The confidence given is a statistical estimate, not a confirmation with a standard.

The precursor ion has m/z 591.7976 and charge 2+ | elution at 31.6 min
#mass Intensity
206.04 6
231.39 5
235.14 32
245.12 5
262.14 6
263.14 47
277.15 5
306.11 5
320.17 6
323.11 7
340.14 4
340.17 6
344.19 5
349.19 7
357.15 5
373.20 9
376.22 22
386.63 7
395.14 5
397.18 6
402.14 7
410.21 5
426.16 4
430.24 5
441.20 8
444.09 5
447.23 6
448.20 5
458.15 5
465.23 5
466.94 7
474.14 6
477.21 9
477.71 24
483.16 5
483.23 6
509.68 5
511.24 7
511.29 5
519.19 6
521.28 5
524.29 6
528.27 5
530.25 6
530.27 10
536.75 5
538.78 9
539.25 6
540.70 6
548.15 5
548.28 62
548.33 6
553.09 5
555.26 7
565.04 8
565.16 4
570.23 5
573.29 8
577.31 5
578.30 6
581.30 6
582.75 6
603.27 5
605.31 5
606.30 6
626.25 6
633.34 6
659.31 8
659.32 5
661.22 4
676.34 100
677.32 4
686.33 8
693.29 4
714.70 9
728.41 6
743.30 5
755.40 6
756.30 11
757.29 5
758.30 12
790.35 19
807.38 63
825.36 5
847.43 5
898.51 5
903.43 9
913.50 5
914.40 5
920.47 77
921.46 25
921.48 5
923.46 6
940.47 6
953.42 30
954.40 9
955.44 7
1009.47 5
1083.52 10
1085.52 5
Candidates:
#1 VYLMQTSGQR (confidence 99%)
PTMs: none
Elemental formula: C50H83N15O16S
Theoretical neutral mass: 1181.5863 Da
Mass error: -4.8 ppm
Cleavages seen: 6 of 9
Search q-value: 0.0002
Neutral mass: 1181.581 Da
Stretches of unproven order: S7-R10
Fragment annotation: [(235.14, "a2"), (263.14, "b2"), (277.15, "int(YL)"), (376.22, "b3"), (447.23, "y4"), (530.27, "y5-H2O"), (548.28, "y5"), (659.31, "y6-NH3"), (676.34, "y6"), (790.35, "y7-NH3"), (807.38, "y7"), (903.43, "y8-NH3"), (920.47, "y8"), (1083.52, "y9")]

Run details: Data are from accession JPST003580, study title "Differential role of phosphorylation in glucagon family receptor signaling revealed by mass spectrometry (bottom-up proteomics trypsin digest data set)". This sample is of Homo sapiens origin. Sample details: strain: FreeStyle 293-F; material: cells; treatment: biotinylated GCGR agonist; dose: 1 µM; time: 10 min. Enzymatic digestion was performed using trypsin.